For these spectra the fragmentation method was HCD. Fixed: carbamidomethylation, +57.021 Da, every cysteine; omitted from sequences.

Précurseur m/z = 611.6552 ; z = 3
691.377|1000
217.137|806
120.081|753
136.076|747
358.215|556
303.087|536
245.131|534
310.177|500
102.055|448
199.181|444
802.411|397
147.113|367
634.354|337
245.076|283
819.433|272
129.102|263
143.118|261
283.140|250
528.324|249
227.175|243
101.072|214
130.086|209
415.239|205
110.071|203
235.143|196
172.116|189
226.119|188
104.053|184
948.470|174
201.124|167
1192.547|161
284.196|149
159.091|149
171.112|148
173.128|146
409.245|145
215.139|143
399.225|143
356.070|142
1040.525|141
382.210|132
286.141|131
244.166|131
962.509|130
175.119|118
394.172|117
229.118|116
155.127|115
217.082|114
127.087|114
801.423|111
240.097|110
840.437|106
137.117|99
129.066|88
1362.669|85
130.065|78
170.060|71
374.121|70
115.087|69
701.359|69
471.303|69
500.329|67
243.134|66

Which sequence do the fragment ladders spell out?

Precursor neutral mass is 1831.944 Da (m/z 611.6552, charge state 3+).

Here is the y series, read from the C-terminus and starting from water plus a proton (19.018):
y1 147.113: +128.095 = K
y2 310.177: +163.064 = Y
y3 409.245: +99.068 = V
y5 634.354: +225.109 = possibly P + Q (order not shown)
y6 691.377: +57.023 = G
y7 819.433: +128.056 = Q
y8 948.470: +129.037 = E
y10 1192.547: +244.077 = possibly D + E, or M(+15.99) + P (order not shown)
y12 1362.669: +170.122 = possibly A + V, or G + L/I (order not shown)
MH+ minus the last y ion: 470.28 = an unresolved gap

b-ion ladder, read starting at the N-terminus, from a single proton (1.007):
b2 245.131: +244.124 = possibly F + P, or L/I + M (order not shown)
b3 358.215: +113.084 = L/I
b4 471.303: +113.088 = L/I
b5 528.324: +57.021 = G

Given the precursor mass, the b ion at 528.324 and the y ion at 1192.547 break bonds that are 113.09 apart: L/I

Partial sequence: (244.124 Da)LLGL(244.077 Da)EQG(225.109 Da)VYK. L stands for leucine or isoleucine, which have the same mass.

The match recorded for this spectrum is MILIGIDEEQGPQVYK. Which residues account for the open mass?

MI accounts for the 244.124 gap (calc. 244.125).
DE accounts for the 244.077 gap (calc. 244.070).
PQ accounts for the 225.109 gap (calc. 225.111).
Its calculated mass is 1831.939 Da, and the precursor gives 1831.944.

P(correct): 99%
Interpreted peaks: Q immonium 101.072, E immonium 102.055, M immonium 104.053, y1-H2O 129.102, y1-NH3 130.086, Y immonium 136.076, int IG-CO 143.118, y1 147.113, int IG 171.112, int IL-CO 199.181, int ID-CO 201.124, int DE-CO 217.082, a2 217.137, int PQ 226.119, int IL 227.175, int ID 229.118, int DE 245.076, b2 245.131, int QGP 283.140, int LIG 284.196, int GID 286.141, y2 310.177, b3 358.215, int DEE 374.121, int GPQV 382.210, int IGID 399.225, y3 409.245, b4 471.303, a5 500.329, b5 528.324, y5 634.354, y6 691.377, y7-NH3 802.411, y7 819.433, y8 948.470, y10 1192.547, y12 1362.669